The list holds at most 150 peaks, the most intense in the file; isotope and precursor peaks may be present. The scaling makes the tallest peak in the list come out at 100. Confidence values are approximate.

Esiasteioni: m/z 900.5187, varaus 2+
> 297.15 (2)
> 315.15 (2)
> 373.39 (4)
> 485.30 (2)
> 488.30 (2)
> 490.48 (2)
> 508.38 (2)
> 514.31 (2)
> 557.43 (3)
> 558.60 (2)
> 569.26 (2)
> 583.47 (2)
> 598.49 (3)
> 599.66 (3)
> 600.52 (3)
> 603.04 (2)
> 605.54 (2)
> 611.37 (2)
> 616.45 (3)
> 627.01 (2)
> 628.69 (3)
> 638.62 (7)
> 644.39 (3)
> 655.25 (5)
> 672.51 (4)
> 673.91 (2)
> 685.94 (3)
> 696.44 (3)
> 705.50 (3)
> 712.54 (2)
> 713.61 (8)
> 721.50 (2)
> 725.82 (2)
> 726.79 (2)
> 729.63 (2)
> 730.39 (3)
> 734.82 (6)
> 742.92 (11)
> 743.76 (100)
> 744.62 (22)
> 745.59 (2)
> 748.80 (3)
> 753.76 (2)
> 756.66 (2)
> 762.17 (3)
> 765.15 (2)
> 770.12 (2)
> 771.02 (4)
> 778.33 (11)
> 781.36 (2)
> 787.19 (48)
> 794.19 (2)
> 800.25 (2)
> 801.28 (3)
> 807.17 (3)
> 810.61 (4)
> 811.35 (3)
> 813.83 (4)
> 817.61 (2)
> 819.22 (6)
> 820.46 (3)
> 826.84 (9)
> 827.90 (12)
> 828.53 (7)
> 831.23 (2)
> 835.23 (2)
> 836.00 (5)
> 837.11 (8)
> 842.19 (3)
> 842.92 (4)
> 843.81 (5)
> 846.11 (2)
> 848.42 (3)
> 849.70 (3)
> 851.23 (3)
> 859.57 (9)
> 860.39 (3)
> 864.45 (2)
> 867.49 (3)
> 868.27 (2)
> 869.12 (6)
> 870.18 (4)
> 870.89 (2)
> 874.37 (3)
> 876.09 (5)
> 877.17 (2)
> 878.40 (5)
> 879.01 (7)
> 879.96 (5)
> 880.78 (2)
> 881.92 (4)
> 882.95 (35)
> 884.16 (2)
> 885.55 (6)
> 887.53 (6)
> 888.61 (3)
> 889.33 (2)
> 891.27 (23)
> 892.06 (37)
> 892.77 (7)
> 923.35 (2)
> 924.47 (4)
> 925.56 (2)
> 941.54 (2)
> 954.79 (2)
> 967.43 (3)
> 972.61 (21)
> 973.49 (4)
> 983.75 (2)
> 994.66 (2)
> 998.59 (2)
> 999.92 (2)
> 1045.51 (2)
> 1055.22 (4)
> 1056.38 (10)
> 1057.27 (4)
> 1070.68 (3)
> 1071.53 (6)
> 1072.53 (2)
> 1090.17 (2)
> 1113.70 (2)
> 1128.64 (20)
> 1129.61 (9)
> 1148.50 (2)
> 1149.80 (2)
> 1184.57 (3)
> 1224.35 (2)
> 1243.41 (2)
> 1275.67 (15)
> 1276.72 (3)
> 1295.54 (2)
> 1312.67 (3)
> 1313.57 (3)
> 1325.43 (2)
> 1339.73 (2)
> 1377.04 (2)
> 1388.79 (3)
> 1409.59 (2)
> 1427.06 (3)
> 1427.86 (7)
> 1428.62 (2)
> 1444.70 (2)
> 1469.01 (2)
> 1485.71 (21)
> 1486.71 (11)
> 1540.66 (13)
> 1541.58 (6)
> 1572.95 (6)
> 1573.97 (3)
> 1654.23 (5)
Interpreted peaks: 373.39 = y3; 488.30 = y4; 616.45 = y5; 859.57 = y7; 972.61 = y8; 1071.53 = y9; 1128.64 = y10; 1275.67 = y11; 1388.79 = y12; 1485.71 = y13; 743.76 = y13^2; 1572.95 = y14; 787.19 = y14^2; 315.15 = b3; 828.53 = b8; 941.54 = b9; 1056.38 = b10; 1184.57 = b11; 1312.67 = b12; 1427.86 = b13; 1540.66 = b14; 827.90 = b15^2; 655.25 = b6-17; 811.35 = b8-17; 924.47 = b9-17; 644.39 = a6; 891.27 = parent-18^2; 860.39 = y7 13C; 925.56 = b9-17 13C; 973.49 = y8 13C; 1057.27 = b10 13C; 1072.53 = y9 13C; 1129.61 = y10 13C; 1276.72 = y11 13C; 1486.71 = y13 13C; 1541.58 = b14 13C; 1573.97 = y14 13C
Suggested sequence: NLSPLFGVIDKQDIIK
Match confidence: high, 99%
Runners-up: none
Formula: C83H138N20O24; Monoisotopic mass: 1799.0193 Da; Precursor error: +2.0 ppm; Neutral mass: 1799.023 Da; Stretches of unproven order: N1-L2

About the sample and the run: Organisms in this study: Bathymodiolus thermophilus and Bathymodiolus azoricus. Sample conditions: material: gill tissue. The protease used was trypsin. Expect fragment mass errors of up to 0.5 m/z.